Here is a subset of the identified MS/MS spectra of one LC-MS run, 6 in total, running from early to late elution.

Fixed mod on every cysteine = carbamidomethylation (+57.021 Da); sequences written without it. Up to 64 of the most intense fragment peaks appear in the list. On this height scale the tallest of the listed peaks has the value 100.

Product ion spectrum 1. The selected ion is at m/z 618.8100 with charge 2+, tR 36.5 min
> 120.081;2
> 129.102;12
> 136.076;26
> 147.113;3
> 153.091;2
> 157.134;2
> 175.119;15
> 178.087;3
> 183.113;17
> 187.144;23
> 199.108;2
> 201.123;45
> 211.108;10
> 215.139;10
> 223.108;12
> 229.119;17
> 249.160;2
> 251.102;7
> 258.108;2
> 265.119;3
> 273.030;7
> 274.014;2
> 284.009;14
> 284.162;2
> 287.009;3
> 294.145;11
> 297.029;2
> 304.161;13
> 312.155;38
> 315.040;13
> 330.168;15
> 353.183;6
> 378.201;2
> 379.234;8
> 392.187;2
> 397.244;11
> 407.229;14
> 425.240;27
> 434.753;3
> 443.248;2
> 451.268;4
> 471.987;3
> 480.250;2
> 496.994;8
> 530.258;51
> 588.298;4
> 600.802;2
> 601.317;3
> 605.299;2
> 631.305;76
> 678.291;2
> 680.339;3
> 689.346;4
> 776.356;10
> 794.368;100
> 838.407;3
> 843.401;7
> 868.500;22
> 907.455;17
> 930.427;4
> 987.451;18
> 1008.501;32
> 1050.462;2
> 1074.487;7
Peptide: EVTLYTPEER [0.99]
Precursor mass error: +1.7 ppm | Bond coverage: 7 of 9 | Neutral mass: 1235.605 Da | Residues whose order the peaks leave open: E1-V2, P7-E8
Peak identities: imm Y (136.076), y1 (175.119), TL-CO internal (187.144), TP internal (199.108), a2 (201.123), b2-H2O (211.108), TL internal (215.139), b2 (229.119), YT internal (265.119), y2 (304.161), b3-H2O (312.155), b3 (330.168), TLY internal (378.201), b4-H2O (425.240), b4 (443.248), y4 (530.258), b5-H2O (588.298), y5 (631.305), b6-H2O (689.346), y6-H2O (776.356), y6 (794.368), y7 (907.455), y8 (1008.501)

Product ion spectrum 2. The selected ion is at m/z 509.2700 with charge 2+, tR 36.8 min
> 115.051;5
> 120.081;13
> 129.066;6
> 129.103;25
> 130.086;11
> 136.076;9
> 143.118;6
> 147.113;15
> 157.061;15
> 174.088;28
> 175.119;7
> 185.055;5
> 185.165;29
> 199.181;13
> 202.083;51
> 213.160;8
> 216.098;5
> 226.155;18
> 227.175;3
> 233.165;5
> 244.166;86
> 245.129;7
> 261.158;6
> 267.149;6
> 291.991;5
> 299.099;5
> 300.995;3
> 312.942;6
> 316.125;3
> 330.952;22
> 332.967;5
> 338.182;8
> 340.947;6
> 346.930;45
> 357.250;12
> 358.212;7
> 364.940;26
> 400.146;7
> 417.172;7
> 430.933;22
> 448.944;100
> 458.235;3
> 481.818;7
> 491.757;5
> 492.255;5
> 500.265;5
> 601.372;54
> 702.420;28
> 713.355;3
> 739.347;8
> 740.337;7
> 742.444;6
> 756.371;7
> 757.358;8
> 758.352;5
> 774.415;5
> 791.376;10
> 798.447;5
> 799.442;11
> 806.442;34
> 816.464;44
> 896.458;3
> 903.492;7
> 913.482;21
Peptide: NSNTPFLPK [0.99]
Precursor mass error: -3.6 ppm | Bond coverage: 7 of 8 | Neutral mass: 1016.525 Da | Residues whose order the peaks leave open: P5-F6
Peak identities: imm F (120.081), y1-H2O (129.103), y1-NH3 (130.086), y1 (147.113), a2 (174.088), b2-NH3 (185.055), b2 (202.083), NT internal (216.098), y2-H2O (226.155), FL-CO internal (233.165), y2 (244.166), PF internal (245.129), FL internal (261.158), b3-NH3 (299.099), b3 (316.125), y3 (357.250), PFL internal (358.212), b4-NH3 (400.146), b4 (417.172), parent-H2O^2 (500.265), y5 (601.372), y6 (702.420), b7-H2O (756.371), b7-NH3 (757.358), y7-H2O (798.447), y7-NH3 (799.442), y7 (816.464), y8 (903.492)

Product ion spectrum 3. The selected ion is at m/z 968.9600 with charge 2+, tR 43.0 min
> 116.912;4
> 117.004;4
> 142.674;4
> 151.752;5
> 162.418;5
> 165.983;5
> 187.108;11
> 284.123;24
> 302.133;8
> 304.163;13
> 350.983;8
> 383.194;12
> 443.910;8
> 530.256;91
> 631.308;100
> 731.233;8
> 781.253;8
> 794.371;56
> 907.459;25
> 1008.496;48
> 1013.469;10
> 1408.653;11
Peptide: DVSVQGDEVTLYTPEER [0.99]
Precursor mass error: -0.4 ppm | Bond coverage: 8 of 16 | Neutral mass: 1935.905 Da | Residues whose order the peaks leave open: D1-S3, V4-Q5, G6-V9, P14-E15, E16-R17
Peak identities: a2 (187.108), b3-H2O (284.123), b3 (302.133), y2 (304.163), b4-H2O (383.194), y4 (530.256), y5 (631.308), y6 (794.371), y7 (907.459), y8 (1008.496), y12 (1408.653)

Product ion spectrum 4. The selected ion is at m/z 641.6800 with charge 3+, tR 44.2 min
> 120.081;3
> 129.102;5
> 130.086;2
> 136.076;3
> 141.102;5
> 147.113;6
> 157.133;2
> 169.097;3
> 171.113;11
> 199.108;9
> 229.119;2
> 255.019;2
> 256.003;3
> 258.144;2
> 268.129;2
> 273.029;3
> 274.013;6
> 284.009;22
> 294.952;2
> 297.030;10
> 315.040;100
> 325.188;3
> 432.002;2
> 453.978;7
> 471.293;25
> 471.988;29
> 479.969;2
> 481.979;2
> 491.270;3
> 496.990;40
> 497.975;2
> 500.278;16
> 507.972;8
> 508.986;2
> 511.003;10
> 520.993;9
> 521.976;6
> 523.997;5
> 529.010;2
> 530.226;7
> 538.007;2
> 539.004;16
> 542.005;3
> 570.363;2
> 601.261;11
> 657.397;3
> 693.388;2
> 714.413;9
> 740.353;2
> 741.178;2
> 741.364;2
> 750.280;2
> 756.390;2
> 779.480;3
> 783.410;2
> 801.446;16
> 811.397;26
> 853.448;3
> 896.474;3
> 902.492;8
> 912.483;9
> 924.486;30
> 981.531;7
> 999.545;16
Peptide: APPDGYPIIPTSGSVPVQK [0.99]
Precursor mass error: +1.7 ppm | Bond coverage: 11 of 18 | Neutral mass: 1922.018 Da | Residues whose order the peaks leave open: A1-P2, P3-Y6, P7-I8, P16-Q18
Peak identities: y1-H2O (129.102), y1-NH3 (130.086), imm Y (136.076), a2 (141.102), y1 (147.113), b2 (169.097), y2-NH3 (258.144), PVQ internal (325.188), y4 (471.293), y10-H2O^2 (491.270), y10^2 (500.278), PPDGY internal (530.226), y5 (570.363), b6 (601.261), y6 (657.397), y7 (714.413), y8 (801.446), b8 (811.397), y9 (902.492), b9 (924.486), y10-H2O (981.531), y10 (999.545)

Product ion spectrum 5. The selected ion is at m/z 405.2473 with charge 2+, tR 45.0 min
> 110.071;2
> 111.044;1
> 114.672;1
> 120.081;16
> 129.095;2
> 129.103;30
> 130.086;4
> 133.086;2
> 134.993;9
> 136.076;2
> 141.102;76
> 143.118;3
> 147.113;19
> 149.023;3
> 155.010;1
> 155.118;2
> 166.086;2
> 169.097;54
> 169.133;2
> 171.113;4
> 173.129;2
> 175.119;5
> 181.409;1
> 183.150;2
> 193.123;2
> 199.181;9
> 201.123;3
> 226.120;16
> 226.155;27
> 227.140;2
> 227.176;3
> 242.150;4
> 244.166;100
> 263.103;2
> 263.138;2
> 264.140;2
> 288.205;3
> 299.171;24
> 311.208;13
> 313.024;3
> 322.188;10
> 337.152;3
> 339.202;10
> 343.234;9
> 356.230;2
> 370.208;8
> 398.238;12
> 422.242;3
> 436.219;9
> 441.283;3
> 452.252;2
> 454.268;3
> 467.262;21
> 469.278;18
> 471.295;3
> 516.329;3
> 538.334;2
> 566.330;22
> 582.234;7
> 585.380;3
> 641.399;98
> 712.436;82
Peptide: PAGLQVPK [0.99]
Precursor mass error: -0.8 ppm | Bond coverage: 7 of 7 | Neutral mass: 808.480 Da | Residues whose order the peaks leave open: none
Peak identities: y1-H2O (129.103), y1-NH3 (130.086), a2 (141.102), GL-CO internal (143.118), y1 (147.113), b2 (169.097), GL internal (171.113), b3 (226.120), y2-H2O (226.155), y2-NH3 (227.140), LQ internal (242.150), y2 (244.166), GLQ internal (299.171), a4 (311.208), b4 (339.202), y3 (343.234), AGLQ internal (370.208), GLQV internal (398.238), y4-NH3 (454.268), b5 (467.262), y4 (471.295), a6 (538.334), b6 (566.330), y6 (641.399), y7 (712.436)

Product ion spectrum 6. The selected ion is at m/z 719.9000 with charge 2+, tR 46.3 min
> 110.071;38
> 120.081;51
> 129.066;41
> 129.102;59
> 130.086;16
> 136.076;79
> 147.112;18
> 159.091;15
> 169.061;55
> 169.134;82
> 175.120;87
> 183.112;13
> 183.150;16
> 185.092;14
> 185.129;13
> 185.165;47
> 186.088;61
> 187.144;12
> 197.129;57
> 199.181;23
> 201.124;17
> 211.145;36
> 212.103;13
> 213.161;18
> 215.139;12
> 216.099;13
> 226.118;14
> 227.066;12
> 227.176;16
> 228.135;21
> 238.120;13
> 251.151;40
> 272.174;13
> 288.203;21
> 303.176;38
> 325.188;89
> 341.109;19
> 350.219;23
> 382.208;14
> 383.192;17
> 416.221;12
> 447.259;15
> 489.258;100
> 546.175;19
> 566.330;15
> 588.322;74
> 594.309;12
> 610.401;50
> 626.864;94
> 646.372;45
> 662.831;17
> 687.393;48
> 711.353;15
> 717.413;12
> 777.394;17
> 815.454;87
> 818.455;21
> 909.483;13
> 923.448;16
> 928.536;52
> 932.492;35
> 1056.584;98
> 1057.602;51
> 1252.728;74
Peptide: GQPVQLQVVWQR selected as M+1 [0.90]
Bond coverage: 9 of 11 | Neutral mass: 1437.785 Da (M+1 peak) | Residues whose order the peaks leave open: G1-Q2, P3-V4
Peak identities: imm W (159.091), b2-NH3 (169.061), y1 (175.120), b2 (186.088), y2 (303.176), QPV internal (325.188), b4 (382.208), y3 (489.258), PVQLQ internal (566.330), y4 (588.322), y10^2 (626.864), y5 (687.393), y6 (815.454), y7 (928.536), y8 (1056.584), y10 (1252.728)

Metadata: Organism of origin: Homo sapiens. Note that fragmentation was by HCD.